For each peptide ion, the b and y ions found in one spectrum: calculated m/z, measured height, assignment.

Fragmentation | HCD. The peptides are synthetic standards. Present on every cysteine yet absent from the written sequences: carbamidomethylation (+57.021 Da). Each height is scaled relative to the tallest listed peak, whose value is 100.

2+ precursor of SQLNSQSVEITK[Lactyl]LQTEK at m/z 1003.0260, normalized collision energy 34
mz 147.113 intens 7 [y1] | mz 216.098 intens 100 [b2] | mz 276.155 intens 6 [y2] | mz 329.182 intens 10 [b3] | mz 377.203 intens 22 [y3] |
mz 443.225 intens 6 [b4] | mz 505.262 intens 21 [y4] | mz 530.257 intens 4 [b5] | mz 618.346 intens 27 [y5] | mz 818.462 intens 21 [y6] |
mz 919.509 intens 33 [y7] | mz 1032.594 intens 19 [y8] | mz 1161.636 intens 29 [y9] | mz 1260.705 intens 11 [y10] | mz 1347.737 intens 19 [y11] |
mz 1475.795 intens 5 [y12] | mz 1562.827 intens 6 [y13] | mz 1676.870 intens 6 [y14]

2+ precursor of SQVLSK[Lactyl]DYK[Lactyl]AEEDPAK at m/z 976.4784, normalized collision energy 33
mz 147.113 intens 10 [y1] | mz 216.098 intens 100 [b2] | mz 218.150 intens 9 [y2] | mz 315.166 intens 53 [b3] | mz 315.203 intens 38 [y3] |
mz 430.230 intens 7 [y4] | mz 688.315 intens 11 [y6] | mz 759.352 intens 26 [y7] | mz 1122.531 intens 9 [y9] | mz 1237.558 intens 21 [y10] |
mz 1437.674 intens 12 [y11] | mz 1524.706 intens 25 [y12] | mz 1637.754 intens 14 [b13] | mz 1637.791 intens 14 [y13]

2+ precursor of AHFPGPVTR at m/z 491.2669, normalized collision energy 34
mz 175.119 intens 23 [y1] | mz 209.103 intens 75 [b2] | mz 313.685 intens 2 [y6(2+)] | mz 356.172 intens 35 [b3] | mz 375.235 intens 1 [y3] |
mz 472.288 intens 2 [y4] | mz 529.309 intens 7 [y5] | mz 626.362 intens 100 [y6] | mz 773.430 intens 45 [y7]

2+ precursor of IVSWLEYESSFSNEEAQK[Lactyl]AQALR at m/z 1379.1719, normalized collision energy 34
mz 175.119 intens 60 [y1] | mz 213.160 intens 38 [b2] | mz 288.203 intens 28 [y2] | mz 300.192 intens 37 [b3] | mz 359.240 intens 34 [y3] |
mz 486.271 intens 29 [b4] | mz 487.299 intens 32 [y4] | mz 558.336 intens 68 [y5] | mz 758.452 intens 42 [y6] | mz 886.510 intens 33 [y7] |
mz 957.548 intens 67 [y8] | mz 1086.590 intens 44 [y9] | mz 1215.633 intens 22 [y10] | mz 1329.676 intens 34 [y11] | mz 1416.708 intens 100 [y12] |
mz 1563.776 intens 45 [y13] | mz 1650.808 intens 51 [y14] | mz 1737.840 intens 67 [y15] | mz 1866.883 intens 45 [y16]

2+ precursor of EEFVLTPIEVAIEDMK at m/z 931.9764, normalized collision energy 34
mz 147.113 intens 10 [y1] | mz 259.092 intens 100 [b2] | mz 278.153 intens 15 [y2] | mz 393.180 intens 9 [y3] | mz 406.161 intens 68 [b3] |
mz 505.229 intens 12 [b4] | mz 522.223 intens 23 [y4] | mz 572.800 intens 3 [y10(2+)] | mz 618.313 intens 4 [b5] | mz 623.323 intens 3 [y11(2+)] |
mz 635.307 intens 19 [y5] | mz 706.344 intens 32 [y6] | mz 719.361 intens 5 [b6] | mz 805.412 intens 19 [y7] | mz 867.455 intens 15 [y15(2+)] |
mz 929.498 intens 2 [b8] | mz 934.455 intens 16 [y8] | mz 1047.539 intens 7 [y9] | mz 1144.592 intens 84 [y10] | mz 1245.640 intens 37 [y11] |
mz 1341.730 intens 3 [b12] | mz 1358.724 intens 24 [y12] | mz 1457.792 intens 6 [y13] | mz 1604.860 intens 2 [y14]

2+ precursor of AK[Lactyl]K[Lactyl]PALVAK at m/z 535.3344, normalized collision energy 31
mz 147.113 intens 13 [y1] | mz 218.150 intens 27 [y2] | mz 272.160 intens 56 [b2] | mz 285.168 intens 1 [b4(2+)] | mz 299.700 intens 1 [y6(2+)] |
mz 317.218 intens 12 [y3] | mz 320.687 intens 1 [b5(2+)] | mz 377.229 intens 1 [b6(2+)] | mz 399.758 intens 10 [y7(2+)] | mz 430.302 intens 7 [y4] |
mz 472.277 intens 31 [b3] | mz 499.816 intens 17 [y8(2+)] | mz 501.340 intens 4 [y5] | mz 569.329 intens 1 [b4] | mz 598.392 intens 100 [y6] |
mz 640.366 intens 3 [b5] | mz 753.451 intens 4 [b6] | mz 798.508 intens 68 [y7] | mz 852.519 intens 3 [b7] | mz 923.556 intens 1 [b8] |
mz 998.624 intens 1 [y8]

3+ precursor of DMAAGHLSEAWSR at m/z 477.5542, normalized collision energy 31
mz 175.119 intens 25 [y1] | mz 224.619 intens 2 [y3(2+)] | mz 247.075 intens 34 [b2] | mz 260.137 intens 2 [y4(2+)] | mz 262.151 intens 24 [y2] |
mz 318.112 intens 4 [b3] | mz 389.149 intens 1 [b4] | mz 448.230 intens 13 [y3] | mz 493.246 intens 21 [y8(2+)] | mz 519.267 intens 25 [y4] |
mz 521.757 intens 22 [y9(2+)] | mz 557.275 intens 35 [y10(2+)] | mz 585.256 intens 5 [b11(2+)] | mz 592.794 intens 100 [y11(2+)] | mz 648.310 intens 18 [y5] |
mz 658.314 intens 4 [y12(2+)] | mz 696.313 intens 2 [b7] | mz 735.342 intens 66 [y6] | mz 848.426 intens 48 [y7] | mz 912.388 intens 2 [b9] |
mz 1042.506 intens 5 [y9]

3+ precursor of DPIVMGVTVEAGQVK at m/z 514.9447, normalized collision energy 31
mz 147.113 intens 59 [y1] | mz 213.087 intens 39 [b2] | mz 246.181 intens 31 [y2] | mz 251.653 intens 13 [y5(2+)] | mz 326.171 intens 58 [b3] |
mz 425.239 intens 64 [b4] | mz 431.261 intens 77 [y4] | mz 502.298 intens 52 [y5] | mz 609.332 intens 11 [y12(2+)] | mz 631.341 intens 100 [y6] |
mz 712.370 intens 23 [b7] | mz 730.409 intens 35 [y7] | mz 831.457 intens 19 [y8] | mz 912.486 intens 2 [b9] | mz 987.547 intens 7 [y10]

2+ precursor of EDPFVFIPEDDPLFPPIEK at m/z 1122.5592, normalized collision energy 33
mz 147.113 intens 3 [y1] | mz 245.077 intens 5 [b2] | mz 276.155 intens 4 [y2] | mz 342.130 intens 5 [b3] | mz 389.239 intens 2 [y3] |
mz 486.292 intens 13 [y4] | mz 489.198 intens 10 [b4] | mz 583.345 intens 100 [y5] | mz 588.266 intens 14 [b5] | mz 730.413 intens 7 [y6] |
mz 735.335 intens 9 [b6] | mz 848.419 intens 4 [b7] | mz 940.550 intens 12 [y8] | mz 1074.514 intens 1 [b9] | mz 1396.699 intens 9 [y12]

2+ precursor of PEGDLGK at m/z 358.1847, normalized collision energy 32
mz 147.113 intens 34 [y1] | mz 204.134 intens 44 [y2] | mz 227.103 intens 34 [b2] | mz 284.124 intens 9 [b3] | mz 317.218 intens 50 [y3] |
mz 399.151 intens 47 [b4] | mz 432.245 intens 2 [y4] | mz 489.267 intens 65 [y5] | mz 512.235 intens 5 [b5] | mz 569.257 intens 4 [b6] |
mz 618.309 intens 100 [y6]

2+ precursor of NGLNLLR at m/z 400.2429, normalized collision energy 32
mz 172.072 intens 40 [b2] | mz 175.119 intens 31 [y1] | mz 258.169 intens 2 [y4(2+)] | mz 285.156 intens 19 [b3] | mz 288.203 intens 23 [y2] |
mz 314.711 intens 1 [y5(2+)] | mz 343.221 intens 1 [y6(2+)] | mz 399.199 intens 1 [b4] | mz 401.287 intens 29 [y3] | mz 512.283 intens 1 [b5] |
mz 515.330 intens 100 [y4] | mz 625.367 intens 1 [b6] | mz 628.414 intens 29 [y5] | mz 685.436 intens 29 [y6]

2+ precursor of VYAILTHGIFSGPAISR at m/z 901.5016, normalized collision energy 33
mz 175.119 intens 13 [y1] | mz 262.151 intens 8 [y2] | mz 263.139 intens 51 [b2] | mz 334.176 intens 89 [b3] | mz 375.235 intens 3 [y3] |
mz 446.272 intens 1 [y4] | mz 447.260 intens 19 [b4] | mz 543.325 intens 5 [y5] | mz 560.344 intens 3 [b5] | mz 571.309 intens 22 [y11(2+)] |
mz 600.346 intens 15 [y6] | mz 621.833 intens 10 [y12(2+)] | mz 661.392 intens 4 [b6] | mz 678.375 intens 7 [y13(2+)] | mz 678.869 intens 6 [b13(2+)] |
mz 687.378 intens 20 [y7] | mz 734.917 intens 7 [y14(2+)] | mz 770.436 intens 9 [y15(2+)] | mz 770.930 intens 6 [b15(2+)] | mz 798.451 intens 3 [b7] |
mz 834.447 intens 43 [y8] | mz 851.967 intens 4 [y16(2+)] | mz 855.472 intens 10 [b8] | mz 947.531 intens 20 [y9] | mz 968.556 intens 4 [b9] |
mz 1004.552 intens 100 [y10] | mz 1115.625 intens 2 [b10] | mz 1141.611 intens 66 [y11] | mz 1242.659 intens 74 [y12] | mz 1259.678 intens 2 [b12] |
mz 1355.743 intens 43 [y13] | mz 1356.731 intens 36 [b13] | mz 1468.827 intens 7 [y14] | mz 1539.864 intens 9 [y15] | mz 1540.852 intens 11 [b15]